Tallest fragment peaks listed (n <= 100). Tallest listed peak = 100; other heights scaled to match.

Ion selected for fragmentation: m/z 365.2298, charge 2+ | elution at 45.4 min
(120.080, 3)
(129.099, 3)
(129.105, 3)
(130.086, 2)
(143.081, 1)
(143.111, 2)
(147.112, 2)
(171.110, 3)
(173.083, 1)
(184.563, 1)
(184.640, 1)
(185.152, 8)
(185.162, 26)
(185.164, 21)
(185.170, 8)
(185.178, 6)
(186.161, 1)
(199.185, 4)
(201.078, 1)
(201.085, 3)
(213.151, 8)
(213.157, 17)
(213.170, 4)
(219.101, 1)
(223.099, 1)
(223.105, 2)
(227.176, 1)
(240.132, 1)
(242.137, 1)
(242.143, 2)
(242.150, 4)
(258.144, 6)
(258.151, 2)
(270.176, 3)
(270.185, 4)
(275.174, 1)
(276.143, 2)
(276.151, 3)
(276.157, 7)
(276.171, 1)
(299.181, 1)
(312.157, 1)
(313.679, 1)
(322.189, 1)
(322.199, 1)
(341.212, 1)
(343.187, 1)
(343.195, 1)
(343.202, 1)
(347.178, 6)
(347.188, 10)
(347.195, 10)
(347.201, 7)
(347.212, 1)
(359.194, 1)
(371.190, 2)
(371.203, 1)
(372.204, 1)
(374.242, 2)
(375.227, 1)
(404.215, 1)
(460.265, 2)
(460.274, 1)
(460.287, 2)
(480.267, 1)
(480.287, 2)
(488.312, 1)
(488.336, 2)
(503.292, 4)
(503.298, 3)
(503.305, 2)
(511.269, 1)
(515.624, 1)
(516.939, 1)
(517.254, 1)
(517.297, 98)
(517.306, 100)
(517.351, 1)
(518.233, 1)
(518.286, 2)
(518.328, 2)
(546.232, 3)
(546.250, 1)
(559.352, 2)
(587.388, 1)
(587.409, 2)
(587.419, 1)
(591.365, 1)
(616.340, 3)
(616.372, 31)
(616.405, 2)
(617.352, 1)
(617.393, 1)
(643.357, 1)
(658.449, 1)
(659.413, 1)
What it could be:
1. LVGIAEK: about even, 50%
2. LVGLAEK: about even, 50%
Mass alone cannot separate the I and L versions.
Neutral mass: 728.445 Da
Identified fragments (first sequence): 147.11 y1, 276.16 y2, 347.20 y3, 460.27 y4, 517.30 y5, 616.37 y6, 213.16 b2, 270.19 b3, 130.09 y1-NH3, 258.14 y2-H2O, 185.16 a2, 242.15 int GIA, 371.19 int GIAE

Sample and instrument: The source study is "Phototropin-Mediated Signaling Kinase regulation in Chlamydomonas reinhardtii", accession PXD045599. This one is from Chlamydomonas reinhardtii. Cell lysis, methanol-chloroform precipitation, trypsin digestion, C18 cleanup, Fe-IMAC phosphopeptide enrichment, nanoUPLC C18 separation, TripleTOF 5600, label-free. Proteolysis: trypsin. Mass spectrometer: TripleTOF 5600.